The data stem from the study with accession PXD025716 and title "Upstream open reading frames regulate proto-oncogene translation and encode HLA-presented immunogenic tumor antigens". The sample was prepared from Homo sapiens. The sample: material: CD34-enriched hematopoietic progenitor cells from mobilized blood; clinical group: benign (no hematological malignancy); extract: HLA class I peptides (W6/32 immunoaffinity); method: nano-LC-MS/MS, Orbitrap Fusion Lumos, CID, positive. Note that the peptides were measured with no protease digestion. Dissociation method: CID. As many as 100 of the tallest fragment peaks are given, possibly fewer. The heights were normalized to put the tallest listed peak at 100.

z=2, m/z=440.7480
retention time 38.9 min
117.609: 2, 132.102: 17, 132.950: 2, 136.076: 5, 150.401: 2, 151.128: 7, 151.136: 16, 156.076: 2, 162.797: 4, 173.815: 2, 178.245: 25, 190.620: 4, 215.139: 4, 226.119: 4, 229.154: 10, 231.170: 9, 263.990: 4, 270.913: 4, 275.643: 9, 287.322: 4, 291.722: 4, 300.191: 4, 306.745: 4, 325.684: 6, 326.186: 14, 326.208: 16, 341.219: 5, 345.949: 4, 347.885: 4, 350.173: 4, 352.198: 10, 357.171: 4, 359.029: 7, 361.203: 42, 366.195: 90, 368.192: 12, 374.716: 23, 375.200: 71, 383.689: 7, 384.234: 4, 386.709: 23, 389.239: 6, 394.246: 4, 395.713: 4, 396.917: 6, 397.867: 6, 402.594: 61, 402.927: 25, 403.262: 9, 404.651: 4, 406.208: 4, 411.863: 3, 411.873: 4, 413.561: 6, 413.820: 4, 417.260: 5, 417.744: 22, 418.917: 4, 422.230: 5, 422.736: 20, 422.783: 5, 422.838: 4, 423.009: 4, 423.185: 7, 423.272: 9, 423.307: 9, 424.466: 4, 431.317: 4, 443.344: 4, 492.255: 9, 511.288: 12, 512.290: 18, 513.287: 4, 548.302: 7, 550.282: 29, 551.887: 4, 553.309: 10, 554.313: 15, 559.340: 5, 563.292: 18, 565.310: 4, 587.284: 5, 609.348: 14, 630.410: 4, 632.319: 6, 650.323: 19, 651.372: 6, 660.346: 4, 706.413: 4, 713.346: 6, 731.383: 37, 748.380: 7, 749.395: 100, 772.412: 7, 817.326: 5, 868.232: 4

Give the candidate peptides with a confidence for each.
* SPHGIASVL - 99%

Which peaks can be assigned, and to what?
b8 749.395 | b8-H2O++ 366.195 | b8++ 375.200 | b8-H2O 731.383 | b7 650.323 | b6 563.292 | y1 132.102 | y2 231.170 | b5 492.255 | b7-H2O 632.319 | y4 389.239 | y6 559.340 | y3-H2O 300.191

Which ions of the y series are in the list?
y1, y2, y4 and y6.

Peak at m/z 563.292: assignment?
m/z: 563.292 | Ion: b6 | Description: the first 6 residues (SPHGIA), charge 1+

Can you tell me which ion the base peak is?
The annotation at m/z 749.395 is b8, which stands for the first 8 residues (SPHGIASV), charge 1+.

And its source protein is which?
Glia-derived nexin (SERPINE2, P07093), residues 54 to 62.